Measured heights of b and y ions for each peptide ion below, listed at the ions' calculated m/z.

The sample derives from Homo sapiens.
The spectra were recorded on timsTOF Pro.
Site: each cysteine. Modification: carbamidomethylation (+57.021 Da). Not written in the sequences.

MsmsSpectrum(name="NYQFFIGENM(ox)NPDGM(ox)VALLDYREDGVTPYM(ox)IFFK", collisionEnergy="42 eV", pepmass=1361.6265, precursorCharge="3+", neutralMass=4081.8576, ions=[(553.241, 10000, "b4"), (700.309, 6665, "b5"), (813.393, 6992, "b6"), (1005.487, 4641, "y16(2+)"), (1062.030, 9019, "y17(2+)"), (1062.533, 1635, "y8"), (1097.548, 3005, "y18(2+)"), (1218.623, 1765, "y10"), (1433.128, 5229, "b24(2+)"), (1542.711, 5815, "y26(2+)")])

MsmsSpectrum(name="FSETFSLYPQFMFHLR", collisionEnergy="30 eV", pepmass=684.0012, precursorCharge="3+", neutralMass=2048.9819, ions=[(538.279, 8086, "y8(2+)"), (572.330, 6064, "y4"), (719.869, 2234, "y11(2+)"), (843.927, 1064, "y13(2+)"), (850.439, 2554, "y6"), (908.448, 10000, "y14(2+)"), (951.964, 7661, "y15(2+)"), (1238.614, 7236, "y9")])

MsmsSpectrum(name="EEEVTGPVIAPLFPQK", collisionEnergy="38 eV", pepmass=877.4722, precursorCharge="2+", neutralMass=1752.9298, ions=[(372.224, 8643, "y3"), (388.135, 10000, "b3"), (487.203, 7373, "b4"), (519.293, 1610, "y4"), (588.251, 6270, "b5"), (645.273, 3813, "b6"), (729.429, 3982, "y6"), (742.325, 8813, "b7"), (800.466, 6270, "y7"), (841.394, 6357, "b8"), (954.478, 6016, "b9"), (1025.515, 3899, "b10"), (1109.672, 6270, "y10"), (1166.693, 2881, "y11"), (1267.741, 4832, "y12")])

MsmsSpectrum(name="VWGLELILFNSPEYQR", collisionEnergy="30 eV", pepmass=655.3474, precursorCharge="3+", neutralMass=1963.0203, ions=[(343.176, 7998, "b3"), (456.261, 7153, "b4"), (466.241, 3091, "y3"), (692.336, 2788, "y5"), (698.387, 4060, "b6"), (779.368, 2485, "y6"), (811.433, 7759, "y13(2+)"), (811.471, 10000, "b7"), (893.411, 2666, "y7"), (924.555, 2424, "b8"), (1040.480, 1940, "y8"), (1153.564, 3213, "y9")])

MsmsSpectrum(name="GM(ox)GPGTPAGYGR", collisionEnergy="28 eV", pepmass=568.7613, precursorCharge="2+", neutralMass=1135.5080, ions=[(232.140, 350, "y2"), (262.086, 3503, "b3"), (359.138, 1847, "b4"), (395.204, 3821, "y3"), (416.160, 860, "b5"), (452.225, 3694, "y4"), (517.208, 5381, "b6"), (523.262, 2898, "y5"), (620.315, 10000, "y6"), (721.363, 5605, "y7"), (742.319, 3057, "b9"), (778.384, 828, "y8"), (875.437, 5479, "y9"), (905.382, 1942, "b10"), (932.458, 5894, "y10")])

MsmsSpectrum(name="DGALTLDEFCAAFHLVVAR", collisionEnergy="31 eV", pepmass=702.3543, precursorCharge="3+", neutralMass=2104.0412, ions=[(244.093, 10000, "b3"), (357.177, 5737, "b4"), (444.293, 7915, "y4"), (767.877, 8350, "y13(2+)"), (824.419, 6694, "y14(2+)"), (831.385, 7129, "b15(2+)"), (841.504, 3130, "y7"), (874.943, 5566, "y15(2+)"), (912.541, 6001, "y8"), (983.578, 7827, "y9")])

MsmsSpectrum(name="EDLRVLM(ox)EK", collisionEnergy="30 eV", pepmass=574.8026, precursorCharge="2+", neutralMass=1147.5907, ions=[(423.191, 9468, "y3"), (514.262, 6724, "b4"), (536.275, 9556, "y4"), (613.330, 9204, "b5"), (635.343, 6108, "y5"), (726.414, 5840, "b6"), (791.444, 4248, "y6"), (873.450, 2478, "b7"), (904.528, 10000, "y7"), (1002.492, 5752, "b8"), (1019.555, 5220, "y8")])

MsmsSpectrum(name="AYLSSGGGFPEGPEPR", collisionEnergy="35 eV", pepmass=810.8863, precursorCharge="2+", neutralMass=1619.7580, ions=[(348.192, 9360, "b3"), (435.224, 9785, "b4"), (555.289, 10000, "y5"), (579.277, 6172, "b6"), (636.299, 2554, "b7"), (693.320, 5000, "b8"), (781.384, 8193, "y7"), (840.389, 6807, "b9"), (928.452, 2234, "y8"), (937.441, 5215, "b10"), (985.474, 1064, "y9"), (1042.495, 5107, "y10"), (1099.517, 7339, "y11"), (1186.549, 6274, "y12"), (1273.581, 7236, "y13")])

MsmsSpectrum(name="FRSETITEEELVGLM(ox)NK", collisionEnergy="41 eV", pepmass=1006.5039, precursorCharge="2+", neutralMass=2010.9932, ions=[(408.191, 10000, "y3"), (578.297, 5605, "y5"), (677.365, 3484, "y6"), (1048.534, 7578, "y9"), (1222.559, 5454, "b10")])

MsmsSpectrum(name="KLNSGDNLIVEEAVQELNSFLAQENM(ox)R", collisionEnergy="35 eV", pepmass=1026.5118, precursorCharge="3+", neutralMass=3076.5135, ions=[(436.197, 10000, "y3"), (565.240, 5879, "y4"), (592.320, 8857, "b11(2+)"), (613.285, 9297, "y10(2+)"), (692.359, 6489, "b13(2+)"), (693.298, 6753, "y5"), (764.336, 7983, "y6"), (842.437, 9736, "b8"), (870.444, 9297, "b16(2+)"), (877.420, 4648, "y7"), (984.008, 7808, "b18(2+)"), (1024.488, 7983, "y8"), (1027.524, 9297, "b19(2+)"), (1101.058, 5527, "b20(2+)"), (1111.520, 6055, "y9"), (1157.600, 877, "b21(2+)"), (1225.563, 5088, "y10"), (1312.674, 6929, "b12"), (1321.669, 5176, "b24(2+)"), (1610.838, 2983, "b15")])

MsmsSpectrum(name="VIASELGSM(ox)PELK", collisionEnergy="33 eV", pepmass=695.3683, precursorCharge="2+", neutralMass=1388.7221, ions=[(213.160, 10000, "b2"), (284.197, 3896, "b3"), (371.229, 5933, "b4"), (486.292, 2849, "y4"), (500.271, 6743, "b5"), (613.356, 6279, "b6"), (670.377, 3604, "b7"), (720.360, 2908, "y6"), (777.381, 2441, "y7"), (890.465, 8257, "y8"), (904.444, 3430, "b9"), (1001.497, 2500, "b10"), (1106.540, 3430, "y10"), (1177.577, 2151, "y11")])

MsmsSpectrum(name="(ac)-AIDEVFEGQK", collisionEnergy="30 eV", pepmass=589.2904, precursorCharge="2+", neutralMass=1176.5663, ions=[(227.139, 10000, "b2"), (342.166, 4438, "b3"), (608.304, 3315, "y5"), (836.415, 4897, "y7"), (951.442, 5815, "y8"), (1064.526, 5000, "y9")])